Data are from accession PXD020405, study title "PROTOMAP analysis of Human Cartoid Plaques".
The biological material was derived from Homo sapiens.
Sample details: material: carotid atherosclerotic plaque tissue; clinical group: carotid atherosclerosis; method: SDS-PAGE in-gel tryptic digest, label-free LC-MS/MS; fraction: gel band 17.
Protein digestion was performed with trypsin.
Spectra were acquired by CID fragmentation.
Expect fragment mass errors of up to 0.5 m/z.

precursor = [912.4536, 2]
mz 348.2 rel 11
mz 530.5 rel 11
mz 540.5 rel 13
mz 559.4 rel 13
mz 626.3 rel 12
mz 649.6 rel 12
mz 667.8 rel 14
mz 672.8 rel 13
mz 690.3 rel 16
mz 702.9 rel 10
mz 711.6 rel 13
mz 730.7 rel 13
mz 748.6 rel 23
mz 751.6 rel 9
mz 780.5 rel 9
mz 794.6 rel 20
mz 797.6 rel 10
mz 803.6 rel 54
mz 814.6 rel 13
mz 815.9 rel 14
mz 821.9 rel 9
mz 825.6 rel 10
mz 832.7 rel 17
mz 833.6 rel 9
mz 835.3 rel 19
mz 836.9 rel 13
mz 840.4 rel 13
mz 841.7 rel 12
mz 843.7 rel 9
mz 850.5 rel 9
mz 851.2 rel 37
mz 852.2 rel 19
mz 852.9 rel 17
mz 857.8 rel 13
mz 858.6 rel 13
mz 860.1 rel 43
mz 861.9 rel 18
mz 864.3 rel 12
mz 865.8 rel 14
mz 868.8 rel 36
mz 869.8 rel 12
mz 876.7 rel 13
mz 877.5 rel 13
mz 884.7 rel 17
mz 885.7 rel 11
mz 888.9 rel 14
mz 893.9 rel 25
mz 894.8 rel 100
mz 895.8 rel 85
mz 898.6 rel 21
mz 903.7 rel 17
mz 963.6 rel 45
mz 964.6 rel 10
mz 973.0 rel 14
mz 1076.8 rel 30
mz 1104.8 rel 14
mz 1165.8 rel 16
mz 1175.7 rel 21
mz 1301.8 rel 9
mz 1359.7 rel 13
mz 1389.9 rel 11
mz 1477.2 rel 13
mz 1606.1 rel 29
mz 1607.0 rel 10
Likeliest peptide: M[Oxidation]TVSTLVLGEGATEAEIS
Assignment confidence: confident
Competing matches: nothing close
Modified residues: oxidation on M1 | Monoisotopic mass: 1822.8870 Da | Precursor error: +3.1 ppm | Matched intensity: 22% | Bonds covered: 5 of 17 | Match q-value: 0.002 | From protein: Protein AMBP (AMBP, P02760) | Position in protein: 63-80 | Termini: one end was not made by the enzyme | Stretches of unproven order: M1-S4, T5-V7, G9-G11, A12-E16, I17-S18
Fragment annotation: 348.2 [b3 or y3], 530.5 [y5-H2O], 649.6 [y6 or b6], 748.6 [b7], 843.7 [b8-H2O], 861.9 [b8], 903.7 [prec-H2O++], 963.6 [y10], 964.6 [y10 isotope], 1076.8 [y11], 1104.8 [b11], 1175.7 [y12 or b12], 1389.9 [y14], 1606.1 [b16], 1607.0 [b16 isotope]